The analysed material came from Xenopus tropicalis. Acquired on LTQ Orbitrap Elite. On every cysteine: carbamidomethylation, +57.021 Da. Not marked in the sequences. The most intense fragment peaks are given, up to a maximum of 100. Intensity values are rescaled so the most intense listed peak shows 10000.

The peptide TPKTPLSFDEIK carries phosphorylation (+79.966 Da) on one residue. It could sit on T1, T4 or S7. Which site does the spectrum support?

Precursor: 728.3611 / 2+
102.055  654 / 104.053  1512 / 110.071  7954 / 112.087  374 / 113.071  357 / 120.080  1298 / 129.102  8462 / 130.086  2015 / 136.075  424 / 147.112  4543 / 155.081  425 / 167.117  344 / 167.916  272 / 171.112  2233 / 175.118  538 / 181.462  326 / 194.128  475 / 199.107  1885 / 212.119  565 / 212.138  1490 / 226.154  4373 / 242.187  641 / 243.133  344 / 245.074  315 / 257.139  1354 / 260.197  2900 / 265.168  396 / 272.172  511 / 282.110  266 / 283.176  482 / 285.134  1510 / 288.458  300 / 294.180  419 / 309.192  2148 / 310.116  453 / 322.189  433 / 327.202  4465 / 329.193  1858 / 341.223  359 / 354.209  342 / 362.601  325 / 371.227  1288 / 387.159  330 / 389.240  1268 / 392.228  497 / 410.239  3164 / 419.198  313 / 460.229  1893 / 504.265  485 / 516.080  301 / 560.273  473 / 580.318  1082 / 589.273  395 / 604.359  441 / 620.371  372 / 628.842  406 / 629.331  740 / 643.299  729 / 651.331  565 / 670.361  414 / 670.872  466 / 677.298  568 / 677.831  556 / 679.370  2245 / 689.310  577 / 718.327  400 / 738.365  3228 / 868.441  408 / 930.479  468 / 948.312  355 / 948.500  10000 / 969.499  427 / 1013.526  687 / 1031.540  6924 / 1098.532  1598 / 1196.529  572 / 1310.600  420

There is a fit between b2 at 199.107, b3 at 327.202 and y11²⁺ at 677.831 and T4, and none between b2 at 199.107, b3 at 327.202 and y11²⁺ at 677.831 and T1. For y6 at 738.365 and y8 at 948.500, T4 gives a match and placement on S7 gives none. The position is T4, as in TPKT(+79.97)PLSFDEIK.

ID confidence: 99%
Explained peaks:
mz,ion
102.055,imm E
120.080,imm F
129.102,y1-H2O
130.086,y1-NH3
147.112,y1
171.112,a2
199.107,b2
226.154,int. PK
242.187,y2-H2O
243.133,int. EI
245.074,int. DE
260.197,y2
309.192,b3-H2O
310.116,int. KT(+79.97)
327.202,b3
354.209,b7-H3PO4²⁺
371.227,y3-H2O
389.240,y3
410.239,b4-H3PO4
504.265,y4
560.273,int. PLSFD
580.318,y10-H3PO4²⁺
620.371,b6-H3PO4
628.842,y11-H3PO4²⁺
651.331,y5
677.831,y11²⁺
679.370,prec-H3PO4²⁺
689.310,int. PLSFDE
738.365,y6
930.479,y8-H2O
948.500,y8
969.499,b9-H3PO4
1031.540,y9-H3PO4
1098.532,b10-H3PO4
1196.529,b10